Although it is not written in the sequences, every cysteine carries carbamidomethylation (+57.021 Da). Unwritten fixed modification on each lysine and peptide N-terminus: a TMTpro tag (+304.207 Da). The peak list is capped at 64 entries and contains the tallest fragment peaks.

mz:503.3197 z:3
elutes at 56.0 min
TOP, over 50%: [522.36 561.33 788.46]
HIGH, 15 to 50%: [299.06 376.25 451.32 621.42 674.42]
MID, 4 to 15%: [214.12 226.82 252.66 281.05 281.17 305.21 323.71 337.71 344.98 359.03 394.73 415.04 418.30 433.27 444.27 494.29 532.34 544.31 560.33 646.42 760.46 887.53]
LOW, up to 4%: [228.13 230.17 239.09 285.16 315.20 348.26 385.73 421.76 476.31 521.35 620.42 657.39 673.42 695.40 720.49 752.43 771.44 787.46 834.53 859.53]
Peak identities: 451.32 = y1 +K, 522.36 = y2 +A, 621.42 = y3 +V, 720.49 = y4 +V, 834.53 = y5 +N, 376.25 = b1 +A, 561.33 = b3 +QG, 674.42 = b4 +I, 788.46 = b5 +N, 887.53 = b6 +V, 544.31 = b3-17, 657.39 = b4-17, 771.44 = b5-17, 348.26 = a1, 476.31 = a2, 646.42 = a4, 760.46 = a5, 859.53 = a6, 214.12 = int NV, 228.13 = int IN, 285.16 = int GIN, 305.21 = intact tag
Call: AQGINVVAK - confident, 99%
Monoisotopic mass: 1506.9379 Da
Intensity explained: 68%
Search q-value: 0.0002
Organism: Bdellovibrio bacteriovorus

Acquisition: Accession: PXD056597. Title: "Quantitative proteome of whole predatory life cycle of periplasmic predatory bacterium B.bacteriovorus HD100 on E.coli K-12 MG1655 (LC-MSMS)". The sample derives from Bdellovibrio bacteriovorus HD100. Sample conditions: strain: HD100 and K-12 MG1655; material: cell pellet; genotype: wild type; medium: Ca/HEPES buffer. Digestion of the proteins employed trypsin. Which instrument? Orbitrap Fusion Lumos.